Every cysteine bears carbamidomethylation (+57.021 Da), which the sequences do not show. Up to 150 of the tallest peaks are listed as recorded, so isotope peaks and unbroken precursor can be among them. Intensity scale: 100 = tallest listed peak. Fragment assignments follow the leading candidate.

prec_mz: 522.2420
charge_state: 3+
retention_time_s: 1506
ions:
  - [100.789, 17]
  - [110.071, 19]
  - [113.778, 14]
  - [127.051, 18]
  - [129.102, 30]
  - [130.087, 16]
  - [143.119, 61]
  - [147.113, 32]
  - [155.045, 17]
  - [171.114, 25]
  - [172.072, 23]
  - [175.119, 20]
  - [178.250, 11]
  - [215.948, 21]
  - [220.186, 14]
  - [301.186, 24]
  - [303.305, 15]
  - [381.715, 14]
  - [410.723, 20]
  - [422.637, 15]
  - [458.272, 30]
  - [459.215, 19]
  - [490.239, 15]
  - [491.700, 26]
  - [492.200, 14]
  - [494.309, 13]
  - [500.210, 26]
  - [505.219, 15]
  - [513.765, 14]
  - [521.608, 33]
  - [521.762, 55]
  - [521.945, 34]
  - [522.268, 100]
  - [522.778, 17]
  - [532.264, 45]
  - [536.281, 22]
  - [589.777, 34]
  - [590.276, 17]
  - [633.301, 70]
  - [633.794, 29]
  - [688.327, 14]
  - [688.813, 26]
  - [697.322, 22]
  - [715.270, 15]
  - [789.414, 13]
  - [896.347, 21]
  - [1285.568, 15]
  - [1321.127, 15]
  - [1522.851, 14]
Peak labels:
y1 +R	175.119
y4 +PTY	536.281
y6²⁺ +QR	410.723
y8²⁺ +NE	532.264
y9²⁺ +D	589.777
y10²⁺ +S	633.301
y11²⁺ +Q	697.322
b2 +GN	172.072
y11-H2O²⁺	688.327
y11-NH3²⁺	688.813
b2-NH3	155.045
y9²⁺ isotope	590.276
Best match: GNQSDNEQRPTYR (confidence 0.99)
PTMs: none | Error: +1.0 ppm | Backbone bonds with an ion: 7 of 12 | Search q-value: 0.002

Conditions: Protease used: trypsin. Dissociation method: HCD.